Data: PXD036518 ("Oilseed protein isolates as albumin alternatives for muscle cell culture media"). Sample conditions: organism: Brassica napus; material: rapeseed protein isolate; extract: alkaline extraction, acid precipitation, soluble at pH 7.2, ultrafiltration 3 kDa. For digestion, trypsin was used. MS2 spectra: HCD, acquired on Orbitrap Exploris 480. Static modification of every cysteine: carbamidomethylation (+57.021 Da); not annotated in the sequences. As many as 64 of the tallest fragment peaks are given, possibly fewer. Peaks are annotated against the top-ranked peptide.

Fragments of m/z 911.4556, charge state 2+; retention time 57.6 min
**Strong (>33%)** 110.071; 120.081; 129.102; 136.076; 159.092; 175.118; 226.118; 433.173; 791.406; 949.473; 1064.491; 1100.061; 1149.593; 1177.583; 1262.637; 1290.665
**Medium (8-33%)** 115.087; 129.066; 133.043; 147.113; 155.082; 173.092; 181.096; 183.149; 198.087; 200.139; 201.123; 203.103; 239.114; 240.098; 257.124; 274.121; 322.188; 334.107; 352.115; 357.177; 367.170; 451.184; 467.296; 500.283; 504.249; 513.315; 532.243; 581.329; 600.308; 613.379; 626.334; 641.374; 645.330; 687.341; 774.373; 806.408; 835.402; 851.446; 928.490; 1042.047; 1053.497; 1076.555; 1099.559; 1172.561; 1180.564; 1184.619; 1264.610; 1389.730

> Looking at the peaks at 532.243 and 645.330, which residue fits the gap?
For a gap of 113.087, the match is leucine or isoleucine (L/I), with residue mass 113.084.

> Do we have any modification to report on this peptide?
Yes, this peptide has oxidation on M4.

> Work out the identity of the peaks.
mz,ion
175.12,y1+
322.19,y2+
791.41,y7+
949.47,y9+
1064.49,y10+
1177.58,y11+
1290.67,y12+
1389.73,y13+
433.17,b4+
532.24,b5+
645.33,b6+
774.37,y7-NH3+
581.33,b6-CH4SO+
504.25,a5+
334.11,internal DAM[+15.9949]
120.08,Imm-F

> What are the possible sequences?
VDAM[+15.9949]VILDGTPVTGDFR - secure, 99%